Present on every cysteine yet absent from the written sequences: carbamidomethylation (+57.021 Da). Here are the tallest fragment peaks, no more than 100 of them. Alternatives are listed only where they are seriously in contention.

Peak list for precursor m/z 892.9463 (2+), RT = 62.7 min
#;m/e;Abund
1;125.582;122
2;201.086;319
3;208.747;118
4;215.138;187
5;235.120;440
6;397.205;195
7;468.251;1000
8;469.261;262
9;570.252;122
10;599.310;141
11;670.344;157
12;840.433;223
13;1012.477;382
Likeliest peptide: EALTSTGLGDGIAMPHSK
Confidence: 0.90
Modified residues: none
Monoisotopic mass: 1783.8774 Da
Error: +0.3 ppm
Matched intensity: 63%
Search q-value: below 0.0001
Protein: PTS system, fructose specific IIABC components (SPD_0773, A0A0H2ZN94)
Species: Streptococcus pneumoniae
Observed mass: 1783.878 Da
Order taken from the database: E1-A2, L3-L8, G9-D10, G11-M14, P15-K18
Annotated peaks: y4 (468.251) | y8 (840.433) | y10 (1012.477) | b2 (201.086) | b4-18 (397.205) | int. LT (215.138)

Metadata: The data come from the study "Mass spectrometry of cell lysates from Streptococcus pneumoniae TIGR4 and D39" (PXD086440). The study's record names Streptococcus pneumoniae TIGR4 and Streptococcus pneumoniae D39. The sample: strain: TIGR4; genotype: wild type; material: cell lysate; extract: size-exclusion fractions 4-5, >10 kDa, SDS-PAGE band. Digestion of the proteins employed trypsin. Spectra were acquired on Q Exactive HF.